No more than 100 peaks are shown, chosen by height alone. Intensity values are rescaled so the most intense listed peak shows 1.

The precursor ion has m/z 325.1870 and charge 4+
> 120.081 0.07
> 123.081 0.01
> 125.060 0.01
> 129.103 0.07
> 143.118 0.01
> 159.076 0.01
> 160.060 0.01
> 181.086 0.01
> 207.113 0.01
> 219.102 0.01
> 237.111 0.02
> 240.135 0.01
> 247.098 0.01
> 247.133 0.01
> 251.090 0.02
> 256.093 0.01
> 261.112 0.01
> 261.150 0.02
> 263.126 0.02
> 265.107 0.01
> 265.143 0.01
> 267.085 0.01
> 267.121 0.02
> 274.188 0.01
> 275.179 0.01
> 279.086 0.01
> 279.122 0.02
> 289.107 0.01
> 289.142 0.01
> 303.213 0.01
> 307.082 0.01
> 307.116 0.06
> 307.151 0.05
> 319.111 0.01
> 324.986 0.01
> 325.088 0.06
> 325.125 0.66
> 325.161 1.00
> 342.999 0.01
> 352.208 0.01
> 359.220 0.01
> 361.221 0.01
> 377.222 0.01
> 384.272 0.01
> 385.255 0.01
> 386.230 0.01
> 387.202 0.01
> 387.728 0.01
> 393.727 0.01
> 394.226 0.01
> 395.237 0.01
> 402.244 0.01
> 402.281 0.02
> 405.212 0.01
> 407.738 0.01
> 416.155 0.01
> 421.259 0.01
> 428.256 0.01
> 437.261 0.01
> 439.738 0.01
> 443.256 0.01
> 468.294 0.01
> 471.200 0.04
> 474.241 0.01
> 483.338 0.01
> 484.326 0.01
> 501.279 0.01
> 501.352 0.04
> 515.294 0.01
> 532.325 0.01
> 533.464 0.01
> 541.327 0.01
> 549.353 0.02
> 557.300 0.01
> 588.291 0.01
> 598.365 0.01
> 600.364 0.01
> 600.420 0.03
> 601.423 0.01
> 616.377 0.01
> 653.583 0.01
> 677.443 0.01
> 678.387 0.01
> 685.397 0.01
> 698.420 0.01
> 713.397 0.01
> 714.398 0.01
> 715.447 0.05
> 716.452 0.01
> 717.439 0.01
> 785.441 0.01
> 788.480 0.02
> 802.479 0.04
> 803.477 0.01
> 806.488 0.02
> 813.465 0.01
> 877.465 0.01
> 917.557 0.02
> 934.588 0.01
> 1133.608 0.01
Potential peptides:
#1 ESFKEKFVRK (near certain)
Precursor error: -0.1 ppm | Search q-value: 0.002 | Protein match: HIG1 domain family member 2A, mitochondrial (HIGD2A, Q9BW72) | Observed mass: 1296.719 Da
Annotation: immonium F 120.081 | y1-H2O 129.103 | y4 549.353 | y6 806.488 | y3 402.281 | y7-NH3 917.557 | y6-H2O 788.480 | y7 934.588 | y4²⁺ 275.179 | y4-NH3 532.325 | y5 677.443 | y3-NH3 385.255 | b9-H2O 1133.608 | y2 303.213 | y3-H2O 384.272 | y8³⁺ 361.221 | y8²⁺ 541.327 | internal FKE 405.212 | internal FKE-H2O 387.202 | y6-NH3²⁺ 395.237
Probably mixed in: VASDVVRKV (3+, m/z 324.87): y4 501.352 | y5 600.420 | y6 715.447 | y7 802.479

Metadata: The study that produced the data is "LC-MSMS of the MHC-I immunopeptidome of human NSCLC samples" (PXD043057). Taxon: Homo sapiens. Recorded for this sample: material: lung tumor tissue; clinical group: non-small cell lung carcinoma; extract: MHC class I immunoprecipitation (W6/32), eluted peptides. The spectra come from peptides that were not subjected to protease digestion. The mass spectrometer used for acquisition was orbitrap.